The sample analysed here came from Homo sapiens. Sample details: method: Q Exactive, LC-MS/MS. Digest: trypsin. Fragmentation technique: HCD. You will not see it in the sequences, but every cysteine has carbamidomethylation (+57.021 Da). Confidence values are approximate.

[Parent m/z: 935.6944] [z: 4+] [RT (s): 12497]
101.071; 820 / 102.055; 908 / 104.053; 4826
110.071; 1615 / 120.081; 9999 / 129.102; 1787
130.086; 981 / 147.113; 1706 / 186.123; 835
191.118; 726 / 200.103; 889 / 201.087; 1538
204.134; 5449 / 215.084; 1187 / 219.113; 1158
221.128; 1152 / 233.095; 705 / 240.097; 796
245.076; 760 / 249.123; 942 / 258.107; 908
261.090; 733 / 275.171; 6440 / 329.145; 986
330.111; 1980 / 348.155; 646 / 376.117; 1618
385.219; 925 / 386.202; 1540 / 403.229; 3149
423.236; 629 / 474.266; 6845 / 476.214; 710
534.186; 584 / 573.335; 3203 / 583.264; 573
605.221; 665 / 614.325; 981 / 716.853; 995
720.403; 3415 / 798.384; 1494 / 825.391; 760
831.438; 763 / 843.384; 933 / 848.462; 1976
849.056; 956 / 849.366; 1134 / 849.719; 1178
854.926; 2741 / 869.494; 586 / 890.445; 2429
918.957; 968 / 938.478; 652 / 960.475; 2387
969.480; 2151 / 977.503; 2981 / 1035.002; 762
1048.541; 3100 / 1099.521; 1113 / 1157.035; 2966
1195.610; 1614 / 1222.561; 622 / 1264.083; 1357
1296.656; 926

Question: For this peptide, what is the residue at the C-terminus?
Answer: Lysine, written K.

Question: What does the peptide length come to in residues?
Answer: It has 35 residues.

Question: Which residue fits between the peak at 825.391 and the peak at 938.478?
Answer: A residue mass of 113.084, that of leucine or isoleucine (L/I), matches the observed gap of 113.087.

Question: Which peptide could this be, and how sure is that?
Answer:
* VVSHCLELGAASAHYIAGTMEDMTFAEQFVAQAGK (99%)

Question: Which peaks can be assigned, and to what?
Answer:
* 101.071 = Q immonium
* 102.055 = E immonium
* 104.053 = M immonium
* 110.071 = H immonium
* 120.081 = F immonium
* 129.102 = y1-H2O
* 130.086 = y1-NH3
* 147.113 = y1
* 186.123 = y2-H2O
* 191.118 = internal FA-CO
* 200.103 = internal AQ
* 201.087 = internal AE
* 204.134 = y2
* 215.084 = internal TM-H2O
* 219.113 = internal FA
* 221.128 = internal TF-CO
* 233.095 = internal TM
* 240.097 = internal EQ-H2O
* 245.076 = internal ED
* 249.123 = internal TF
* 258.107 = internal EQ
* 261.090 = internal ME
* 275.171 = y3
* 329.145 = internal AEQ
* 348.155 = internal FAE
* 376.117 = internal MED
* 385.219 = y4-H2O
* 386.202 = y4-NH3
* 403.229 = y4
* 423.236 = b4
* 474.266 = y5
* 476.214 = internal FAEQ
* 573.335 = y6
* 583.264 = b5
* 716.853 = b14++
* 720.403 = y7
* 798.384 = b15++
* 825.391 = b7
* 831.438 = y8-NH3
* 848.462 = y8
* 849.056 = b24+++
* 854.926 = b16++
* 890.445 = b17++
* 918.957 = b18++
* 938.478 = b8
* 960.475 = y9-NH3
* 969.480 = b19++
* 977.503 = y9
* 1035.002 = b20++
* 1048.541 = y10
* 1099.521 = b21++
* 1157.035 = b22++
* 1195.610 = y11
* 1222.561 = b23++
* 1264.083 = b24-H2O++
* 1296.656 = y12

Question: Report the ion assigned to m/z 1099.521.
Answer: The peak at m/z 1099.521 is b21++: the first 21 residues (VVSHCLELGAASAHYIAGTME), charge 2+.

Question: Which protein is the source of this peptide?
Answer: 11-beta-hydroxysteroid dehydrogenase 1 (HSD11B1, P28845), residues 74 to 108.

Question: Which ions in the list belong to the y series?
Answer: y1, y2, y3, y4, y5, y6, y7, y8, y9, y10, y11 and y12.

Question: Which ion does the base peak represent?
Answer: The peak at m/z 120.081 is assigned to F immonium, which represents the immonium ion of phenylalanine.